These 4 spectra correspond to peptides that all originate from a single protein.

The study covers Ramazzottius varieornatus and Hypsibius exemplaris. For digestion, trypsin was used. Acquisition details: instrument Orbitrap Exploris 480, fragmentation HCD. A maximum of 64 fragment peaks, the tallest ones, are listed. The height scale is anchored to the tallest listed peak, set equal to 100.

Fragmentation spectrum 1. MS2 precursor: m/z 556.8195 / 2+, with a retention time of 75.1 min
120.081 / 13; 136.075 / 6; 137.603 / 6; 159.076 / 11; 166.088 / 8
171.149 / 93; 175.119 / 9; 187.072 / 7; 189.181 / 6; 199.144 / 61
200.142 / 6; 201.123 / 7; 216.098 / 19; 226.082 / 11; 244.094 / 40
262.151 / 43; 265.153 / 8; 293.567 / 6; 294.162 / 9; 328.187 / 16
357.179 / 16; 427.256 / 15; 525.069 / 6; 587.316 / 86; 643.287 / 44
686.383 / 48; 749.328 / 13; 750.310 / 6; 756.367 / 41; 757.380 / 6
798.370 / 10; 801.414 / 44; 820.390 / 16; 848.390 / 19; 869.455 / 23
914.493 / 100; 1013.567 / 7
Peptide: VVLDVPLDSR
Confidence: 0.99
Labelled peaks: 171.149 = a2, 175.119 = y1, 199.144 = b2, 262.151 = y2, 294.162 = y5^2, 328.187 = int VLD, 427.256 = b4, 587.316 = y5, 686.383 = y6, 801.414 = y7, 914.493 = y8, 1013.567 = y9

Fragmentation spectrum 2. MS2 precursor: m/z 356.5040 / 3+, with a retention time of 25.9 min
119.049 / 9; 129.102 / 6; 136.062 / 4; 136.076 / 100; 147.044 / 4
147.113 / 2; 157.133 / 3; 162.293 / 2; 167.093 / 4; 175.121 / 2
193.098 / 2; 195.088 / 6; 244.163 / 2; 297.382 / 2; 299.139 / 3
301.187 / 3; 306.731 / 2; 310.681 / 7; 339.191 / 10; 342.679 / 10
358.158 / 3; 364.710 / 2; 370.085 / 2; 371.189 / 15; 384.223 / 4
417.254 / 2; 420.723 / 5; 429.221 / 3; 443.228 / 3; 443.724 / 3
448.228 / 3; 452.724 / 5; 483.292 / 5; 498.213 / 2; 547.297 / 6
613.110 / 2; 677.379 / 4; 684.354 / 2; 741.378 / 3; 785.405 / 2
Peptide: YYGHVM(+15.99)GPK
Confidence: 0.99
Labelled peaks: 129.102 = y1-18, 136.076 = imm(Y), 147.113 = y1, 167.093 = int GH-28, 195.088 = int GH, 244.163 = y2, 299.139 = a2, 301.187 = y3, 310.681 = y6-64^2, 339.191 = y7-64^2, 342.679 = y6^2, 371.189 = y7^2, 384.223 = y4-64, 420.723 = y8-64^2, 448.228 = y4, 452.724 = y8^2, 483.292 = y5-64, 547.297 = y5, 677.379 = y7-64, 684.354 = y6, 741.378 = y7

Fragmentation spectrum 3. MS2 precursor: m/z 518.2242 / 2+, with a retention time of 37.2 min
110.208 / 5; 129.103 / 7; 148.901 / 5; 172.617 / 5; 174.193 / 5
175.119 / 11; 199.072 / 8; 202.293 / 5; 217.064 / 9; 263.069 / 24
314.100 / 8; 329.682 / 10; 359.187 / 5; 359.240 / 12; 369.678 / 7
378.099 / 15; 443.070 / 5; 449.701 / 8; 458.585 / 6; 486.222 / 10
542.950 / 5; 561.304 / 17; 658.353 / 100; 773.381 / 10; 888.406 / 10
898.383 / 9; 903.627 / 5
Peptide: M(+15.99)DDPSDAIR
Confidence: 0.99
Labelled peaks: 175.119 = y1, 199.072 = b2-64, 263.069 = b2, 314.100 = b3-64, 329.682 = y6^2, 359.240 = y3, 378.099 = b3, 486.222 = parent-64^2, 561.304 = y5, 658.353 = y6, 773.381 = y7, 888.406 = y8

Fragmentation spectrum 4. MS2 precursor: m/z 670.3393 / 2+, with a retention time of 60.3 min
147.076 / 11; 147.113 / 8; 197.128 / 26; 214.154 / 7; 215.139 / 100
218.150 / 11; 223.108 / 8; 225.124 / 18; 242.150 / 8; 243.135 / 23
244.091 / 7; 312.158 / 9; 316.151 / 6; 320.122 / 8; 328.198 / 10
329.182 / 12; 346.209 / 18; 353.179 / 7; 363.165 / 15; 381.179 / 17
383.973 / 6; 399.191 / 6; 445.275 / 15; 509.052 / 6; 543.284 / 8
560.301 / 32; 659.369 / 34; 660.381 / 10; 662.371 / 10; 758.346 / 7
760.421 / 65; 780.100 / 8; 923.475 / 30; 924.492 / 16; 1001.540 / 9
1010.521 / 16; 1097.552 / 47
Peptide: ELSSYTVDVQAK
Confidence: 0.99
Labelled peaks: 147.113 = y1, 215.139 = a2, 218.150 = y2, 225.124 = b2-18, 243.135 = b2, 312.158 = b3-18, 316.151 = int TVD, 328.198 = y3-18, 329.182 = y3-17, 346.209 = y3, 399.191 = b4-18, 445.275 = y4, 543.284 = y5-17, 560.301 = y5, 659.369 = y6, 760.421 = y7, 923.475 = y8, 1010.521 = y9, 1097.552 = y10

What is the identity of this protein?
Vigilin (BV898_13613, A0A1W0WA99, Hypsibius exemplaris).

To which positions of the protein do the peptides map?
MDDPSDAIR (262-270), ELSSYTVDVQAK (795-806), YYGHVMGPK (952-960), VVLDVPLDSR (1205-1214).

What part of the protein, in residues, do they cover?
Coverage 3% (40/1361 residues).